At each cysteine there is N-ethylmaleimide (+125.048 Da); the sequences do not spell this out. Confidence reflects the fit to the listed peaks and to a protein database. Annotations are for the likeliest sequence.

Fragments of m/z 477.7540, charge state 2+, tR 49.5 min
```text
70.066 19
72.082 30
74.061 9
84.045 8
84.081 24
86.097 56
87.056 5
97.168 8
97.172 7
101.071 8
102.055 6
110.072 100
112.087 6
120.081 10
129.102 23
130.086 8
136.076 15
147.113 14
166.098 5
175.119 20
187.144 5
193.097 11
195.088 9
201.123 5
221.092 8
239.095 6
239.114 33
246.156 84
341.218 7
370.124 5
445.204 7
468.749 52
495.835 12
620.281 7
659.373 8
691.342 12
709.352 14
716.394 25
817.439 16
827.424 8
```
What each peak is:
y1 +R	175.119
y2 +A	246.156
y6	716.394
y7 +T	817.439
b2 +HT	239.114
b6	709.352
b6-18	691.342
parent-18^2	468.749
imm. T	74.061
imm. E-18	84.045
imm. L/I	86.097
imm. E	102.055
imm. H	110.072
imm. R-17	112.087
Assignment: HTLEIDAR
Certainty: almost certain
Close rivals: none found
Theoretical neutral mass: 953.4930 Da
Error: +0.4 ppm
Cleavages seen: 4 of 7
Organism: Drosophila melanogaster
Measured neutral mass: 953.493 Da
Residues whose order the peaks leave open: L3-D6

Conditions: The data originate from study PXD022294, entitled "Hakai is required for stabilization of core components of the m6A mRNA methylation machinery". Organism: Drosophila melanogaster. Digestion protease: trypsin. These are HCD spectra acquired on Q Exactive Plus.